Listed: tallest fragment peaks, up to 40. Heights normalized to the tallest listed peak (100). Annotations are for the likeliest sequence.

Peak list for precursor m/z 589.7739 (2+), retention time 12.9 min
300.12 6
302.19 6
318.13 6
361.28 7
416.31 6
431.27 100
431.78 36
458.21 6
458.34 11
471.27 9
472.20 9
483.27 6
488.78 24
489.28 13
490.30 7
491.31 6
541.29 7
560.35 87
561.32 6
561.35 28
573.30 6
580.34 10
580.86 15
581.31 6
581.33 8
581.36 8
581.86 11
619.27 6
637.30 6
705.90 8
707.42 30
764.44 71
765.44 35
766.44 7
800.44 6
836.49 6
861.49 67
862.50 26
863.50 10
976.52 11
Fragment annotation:
* 300.12 = b3-H2O
* 318.13 = b3
* 416.31 = y3
* 431.27 = y8++
* 472.20 = b5
* 488.78 = y9++
* 560.35 = y5
* 561.32 = y5 isotope
* 580.86 = p-H2O++
* 619.27 = b6
* 707.42 = y6
* 764.44 = y7
* 765.44 = y7 isotope
* 861.49 = y8
* 862.50 = y8 isotope
* 976.52 = y9
Best candidate: DSDPGFGSLQR (confidence 0.99)
Modified residues: none | Molecular formula: C49H75N15O19 | Calculated mass: 1177.5364 Da | Error: -2.6 ppm | Cleavages seen: 6 of 10 | Protein: Origin recognition complex subunit 4 (ORC4, P54791) | Residues: 44-54 | Protein's organism: Saccharomyces cerevisiae | Precursor neutral mass: 1177.533 Da | Stretches of unproven order: D1-S2, G7-S8, L9-R11

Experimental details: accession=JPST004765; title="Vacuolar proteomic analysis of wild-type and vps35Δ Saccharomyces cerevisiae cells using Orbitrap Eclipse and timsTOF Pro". The sample under study is from Saccharomyces cerevisiae. Recorded for this sample: strain: BY4741; material: isolated vacuoles; genotype: vps35 deletion; time: stationary phase. The proteins underwent trypsin digestion. MS2 resolution: low (0.5 m/z tolerance).